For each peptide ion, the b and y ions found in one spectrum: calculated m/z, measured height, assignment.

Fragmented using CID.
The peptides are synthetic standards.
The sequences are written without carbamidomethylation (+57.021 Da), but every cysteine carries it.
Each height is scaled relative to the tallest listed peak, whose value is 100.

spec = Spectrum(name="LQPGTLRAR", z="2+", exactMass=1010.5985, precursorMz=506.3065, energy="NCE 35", x=np.array([175.119,242.150,246.156,258.174,308.698,337.209,339.203,385.735,396.224,402.257,419.251,449.764,497.272,515.341,610.356,616.389,673.410,766.457,770.463,837.494,898.522]), ab=np.array([4,14,2,1,1,1,1,100,1,1,1,14,18,1,1,1,2,2,57,6,1]), annotation=["y1","b2","y2","y4²⁺","y5²⁺","y6²⁺","b3","y7²⁺","b4","y3","b8²⁺","y8²⁺","b5","y4","b6","y5","y6","b7","y7","b8","y8"])

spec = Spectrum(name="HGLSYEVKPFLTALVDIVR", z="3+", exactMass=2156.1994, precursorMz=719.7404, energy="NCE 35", x=np.array([274.187,301.187,308.172,344.158,387.271,393.248,395.204,457.740,502.298,506.267,558.267,579.801,601.367,622.374,636.343,686.422,687.310,714.451,735.956,778.927,785.488,786.378,828.461,885.975,886.536,914.473,999.620,1011.526,1158.594,1243.741]), ab=np.array([8,2,7,3,22,1,5,1,18,11,7,6,19,60,16,27,73,15,23,26,33,82,14,11,100,38,16,18,5,38]), annotation=["y2","y5²⁺","b3","b6²⁺","y3","y7²⁺","b4","b8²⁺","y4","b9²⁺","b5","b10²⁺","y5","y11²⁺","b11²⁺","y12²⁺","b6","y6","y13²⁺","b14²⁺","y7","b7","b15²⁺","b16²⁺","y8","b8","y9","b9","b10","y11"])

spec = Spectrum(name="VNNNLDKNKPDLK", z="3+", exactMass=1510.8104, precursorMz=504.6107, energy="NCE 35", x=np.array([147.113,214.119,260.197,300.689,328.162,375.224,421.758,472.277,520.778,535.814,555.289,592.835,600.372,626.818,649.857,670.315,683.360,706.878,714.414,798.410,842.509,912.453,1040.548,1137.601]), ab=np.array([1,1,25,1,1,1,3,8,1,1,1,1,1,100,8,2,2,4,1,1,1,1,1,1]), annotation=["y1","b2","y2","y5²⁺","b3","y3","y7²⁺","y4","b9²⁺","y9²⁺","b5","y10²⁺","y5","b11²⁺","y11²⁺","b6","b12²⁺","y12²⁺","y6","b7","y7","b8","b9","b10"])

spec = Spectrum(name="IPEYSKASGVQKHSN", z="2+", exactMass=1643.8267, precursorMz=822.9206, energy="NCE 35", x=np.array([340.187,357.152,464.236,485.247,503.250,528.283,571.799,590.282,613.305,644.848,653.331,712.374,713.378,717.852,718.377,756.894,766.379,769.395,789.414,856.427,876.446,927.464,933.468,1032.536,1055.559,1142.591,1160.595,1288.690,1305.655,1434.697]), ab=np.array([8,17,1,10,5,1,2,5,7,17,33,4,17,7,44,100,67,12,16,20,9,25,8,29,9,15,19,42,5,3]), annotation=["b3","y3","y9²⁺","y4","b4","y10²⁺","y11²⁺","b5","y5","b12²⁺","y12²⁺","y6","b13²⁺","y13²⁺","b6","b14²⁺","y14²⁺","y7","b7","y8","b8","y9","b9","b10","y10","y11","b11","b12","y12","y13"])

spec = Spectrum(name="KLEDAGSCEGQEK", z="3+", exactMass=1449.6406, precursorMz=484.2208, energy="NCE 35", x=np.array([147.113,186.118,231.121,242.186,276.155,279.150,295.643,307.661,351.177,371.229,375.658,404.214,419.174,431.192,447.685,461.235,483.203,486.256,495.713,524.224,540.717,557.293,588.253,590.278,605.238,614.314,652.775,661.780,701.346,750.309,837.341,861.377,894.362,990.420,1047.441,1175.500]), ab=np.array([3,1,1,3,9,2,4,3,33,9,50,7,27,21,20,100,1,10,25,8,7,18,18,70,3,31,45,3,27,31,2,6,1,1,1,1]), annotation=["y1","b3²⁺","y4²⁺","b2","y2","b5²⁺","y5²⁺","b6²⁺","b7²⁺","b3","y6²⁺","y3","y7²⁺","b8²⁺","y8²⁺","y4","y9²⁺","b4","b9²⁺","b10²⁺","y10²⁺","b5","b11²⁺","y5","y11²⁺","b6","b12²⁺","y12²⁺","b7","y6","y7","b8","y8","b9","b10","b11"])